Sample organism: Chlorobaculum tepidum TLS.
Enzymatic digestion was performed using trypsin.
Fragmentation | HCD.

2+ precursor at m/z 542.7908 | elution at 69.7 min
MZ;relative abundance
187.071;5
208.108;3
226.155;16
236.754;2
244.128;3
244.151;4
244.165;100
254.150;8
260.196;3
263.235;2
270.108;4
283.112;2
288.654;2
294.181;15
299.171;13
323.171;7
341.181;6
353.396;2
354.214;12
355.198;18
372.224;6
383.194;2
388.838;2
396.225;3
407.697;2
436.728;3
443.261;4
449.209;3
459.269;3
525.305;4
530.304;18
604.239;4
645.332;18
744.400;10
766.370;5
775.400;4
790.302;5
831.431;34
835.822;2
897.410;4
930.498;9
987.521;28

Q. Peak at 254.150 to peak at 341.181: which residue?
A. The spacing comes out at 87.031. That corresponds to serine (S), residue mass 87.032.

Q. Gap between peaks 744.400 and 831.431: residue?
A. Peak-to-peak difference 87.031; matches serine (S), residue mass 87.032.

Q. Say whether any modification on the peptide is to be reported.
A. None to report.

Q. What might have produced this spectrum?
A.
* PGVSVDAGGGLR [confident]

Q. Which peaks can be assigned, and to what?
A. 831.43 [y(9)], 987.52 [y(11)], 530.30 [y(6)], 645.33 [y(7)], 226.16 [a(3)], 744.40 [y(8)], 930.50 [y(10)], 254.15 [b(3)], 323.17 [y(7)^2+], 341.18 [b(4)], 459.27 [y(5)], 244.13 [internal GVS]

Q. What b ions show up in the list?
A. b3 and b4.